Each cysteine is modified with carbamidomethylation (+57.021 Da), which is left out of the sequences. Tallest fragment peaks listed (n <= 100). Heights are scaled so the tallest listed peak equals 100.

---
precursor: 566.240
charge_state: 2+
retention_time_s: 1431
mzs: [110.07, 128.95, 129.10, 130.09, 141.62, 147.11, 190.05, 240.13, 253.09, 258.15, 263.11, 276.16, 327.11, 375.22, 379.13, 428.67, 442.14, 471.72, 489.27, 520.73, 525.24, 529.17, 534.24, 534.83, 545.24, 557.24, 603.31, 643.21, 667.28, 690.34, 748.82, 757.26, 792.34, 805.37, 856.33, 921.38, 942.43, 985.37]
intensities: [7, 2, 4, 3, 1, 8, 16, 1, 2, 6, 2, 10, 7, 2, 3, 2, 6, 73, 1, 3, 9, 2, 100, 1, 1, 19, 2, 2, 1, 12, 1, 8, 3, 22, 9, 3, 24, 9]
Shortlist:
* (ac)-M(ox)HDSNNVEK [99%]
Mods: acetylation on the N-terminus and oxidation on M1; Formula: C44H70N14O19S; Calculated mass: 1130.4662 Da; Cleavages seen: 8 of 8; Protein: C-type lectin domain family 2 member D (CLEC2D, Q9UHP7); Species: Homo sapiens; Precursor neutral mass: 1130.465 Da; Residues whose order the peaks leave open: none
Ions assigned: y1 = 147.11; y2 = 276.16; y3 = 375.22; y4 = 489.27; y5 = 603.31; y6 = 690.34; y7 = 805.37; y8 = 942.43; y8^2 = 471.72; b1 = 190.05; b2 = 327.11; b3 = 442.14; b4 = 529.17; b5 = 643.21; b6 = 757.26; b6^2 = 379.13; b7 = 856.33; b7^2 = 428.67; b8 = 985.37; y1-H2O = 129.10; y1-NH3 = 130.09; y2-H2O = 258.15; b2-CH4SO = 263.11; b8-CH4SO = 921.38; precursor-CH4SO^2 = 534.24; precursor-H2O^2 = 557.24; HD internal = 253.09; imm. H = 110.07

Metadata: The material is from Homo sapiens. Protein digestion was performed with trypsin. Ion dissociation was performed by HCD.